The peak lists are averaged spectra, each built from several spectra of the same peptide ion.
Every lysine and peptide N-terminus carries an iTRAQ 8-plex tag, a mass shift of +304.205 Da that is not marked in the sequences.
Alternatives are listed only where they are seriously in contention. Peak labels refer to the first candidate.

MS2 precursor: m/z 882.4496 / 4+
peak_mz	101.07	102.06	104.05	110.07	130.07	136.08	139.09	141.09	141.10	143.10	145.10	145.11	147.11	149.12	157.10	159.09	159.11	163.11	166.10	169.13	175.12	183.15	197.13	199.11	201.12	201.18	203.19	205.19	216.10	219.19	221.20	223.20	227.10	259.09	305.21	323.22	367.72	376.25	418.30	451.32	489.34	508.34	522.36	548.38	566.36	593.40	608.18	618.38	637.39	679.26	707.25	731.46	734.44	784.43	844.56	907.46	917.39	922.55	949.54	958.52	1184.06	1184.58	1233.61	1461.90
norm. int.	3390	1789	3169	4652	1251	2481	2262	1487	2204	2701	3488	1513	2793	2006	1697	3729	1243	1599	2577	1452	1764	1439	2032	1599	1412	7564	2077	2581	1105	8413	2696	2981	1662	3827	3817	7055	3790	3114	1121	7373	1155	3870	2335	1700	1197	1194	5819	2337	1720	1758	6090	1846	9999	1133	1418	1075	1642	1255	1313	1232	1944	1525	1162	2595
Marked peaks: 101.07 imm(Q), 102.06 imm(E), 104.05 imm(M), 110.07 imm(H), 305.21 cleaved tag, 367.72 y(4)^2, 451.32 y(1), 508.34 y(2), 637.39 y(3), 734.44 y(4), 949.54 y(6)
Suggested sequence: C[Pyro-carbamidomethyl]PDHDVPLAAQTVSQMVDNVLSQPEGK, probability 60%

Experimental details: The material is from Escherichia coli. Precursors were fragmented using HCD.